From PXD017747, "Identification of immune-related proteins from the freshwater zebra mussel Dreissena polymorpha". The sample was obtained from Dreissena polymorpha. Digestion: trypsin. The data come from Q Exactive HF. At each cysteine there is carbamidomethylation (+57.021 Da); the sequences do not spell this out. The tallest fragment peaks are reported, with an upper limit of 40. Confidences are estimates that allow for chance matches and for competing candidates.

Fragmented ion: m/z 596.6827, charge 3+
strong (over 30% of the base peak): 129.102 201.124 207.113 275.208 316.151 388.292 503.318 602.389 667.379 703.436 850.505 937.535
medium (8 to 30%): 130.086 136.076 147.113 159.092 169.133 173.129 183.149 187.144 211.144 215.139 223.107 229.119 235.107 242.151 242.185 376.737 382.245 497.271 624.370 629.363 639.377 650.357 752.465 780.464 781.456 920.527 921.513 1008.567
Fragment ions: 147.113 is y1; 275.208 is y2; 388.292 is y3; 503.318 is y4; 602.389 is y5; 703.436 is y6; 850.505 is y7; 937.535 is y8; 1008.567 is y9; 667.379 is b6; 780.464 is b7; 130.086 is y1-NH3; 650.357 is b6-NH3; 920.527 is b9-H2O; 921.513 is b9-NH3; 129.102 is a1; 752.465 is a7; 173.129 is int. TV-CO; 183.149 is int. PL-CO; 201.124 is int. TV; 207.113 is int. SF-CO; 211.144 is int. PL; 229.119 is int. DI; 235.107 is int. SF; 242.151 is int. GIA; 242.185 is int. LK; 316.151 is int. TVD; 624.370 is int. PLKDGI
Rank 1: [Carbamyl]-IPLKDGIASFTVDIKK (confidence 50%); IPLK[Carbamyl]DGIASFTVDIKK (confidence 15%); none of these (confidence 35%)
The peaks do not settle the modification site.